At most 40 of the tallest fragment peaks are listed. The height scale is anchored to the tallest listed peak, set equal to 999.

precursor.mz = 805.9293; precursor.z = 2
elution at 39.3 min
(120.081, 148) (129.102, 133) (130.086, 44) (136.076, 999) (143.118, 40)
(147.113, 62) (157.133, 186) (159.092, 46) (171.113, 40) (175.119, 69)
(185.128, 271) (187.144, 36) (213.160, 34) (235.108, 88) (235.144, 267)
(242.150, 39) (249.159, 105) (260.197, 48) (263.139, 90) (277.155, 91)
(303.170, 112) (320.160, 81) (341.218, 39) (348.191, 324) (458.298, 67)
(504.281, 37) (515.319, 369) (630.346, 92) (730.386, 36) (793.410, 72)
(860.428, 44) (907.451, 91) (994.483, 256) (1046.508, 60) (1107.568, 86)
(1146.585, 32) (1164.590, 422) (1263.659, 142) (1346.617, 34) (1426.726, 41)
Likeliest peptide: ALYVGLSNYDGPTLK [near certain]
Modified residues: none
Chemical formula: C74H115N17O23
Precursor mass error: +5.5 ppm
Matched intensity: 85%
Cleavages seen: 12 of 14
Organism: Roseburia intestinalis
Marked peaks:
(120.081, 148) [n/a] (129.102, 133) [y1-H2O] (130.086, 44) [y1-NH3] (136.076, 999) [Imm-Y] (143.118, 40) [internal-GL-CO]
(147.113, 62) [y1] (157.133, 186) [a2] (159.092, 46) [n/a] (171.113, 40) [internal-GL] (175.119, 69) [n/a]
(185.128, 271) [b2] (187.144, 36) [n/a] (213.160, 34) [n/a] (235.108, 88) [n/a] (235.144, 267) [internal-YV-CO]
(242.150, 39) [n/a] (249.159, 105) [internal-LY-CO] (260.197, 48) [y2] (263.139, 90) [internal-YV] (277.155, 91) [internal-LY]
(303.170, 112) [n/a] (320.160, 81) [internal-YVG] (341.218, 39) [n/a] (348.191, 324) [b3] (458.298, 67) [y4]
(504.281, 37) [b5] (515.319, 369) [y5] (630.346, 92) [y6] (730.386, 36) [n/a] (793.410, 72) [y7]
(860.428, 44) [n/a] (907.451, 91) [y8] (994.483, 256) [y9] (1046.508, 60) [n/a] (1107.568, 86) [y10]
(1146.585, 32) [y11-H2O] (1164.590, 422) [y11] (1263.659, 142) [y12] (1346.617, 34) [n/a] (1426.726, 41) [y13]

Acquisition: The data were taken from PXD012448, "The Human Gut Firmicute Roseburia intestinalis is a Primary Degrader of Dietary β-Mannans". organism=Roseburia intestinalis L1-82. Experimental condition: strain: L1-82; genome: PRJNA30005; medium: YCFA with 0.5% glucose; time: mid-exponential phase. Digestion enzyme: trypsin. Data were collected with HCD fragmentation on Q Exactive.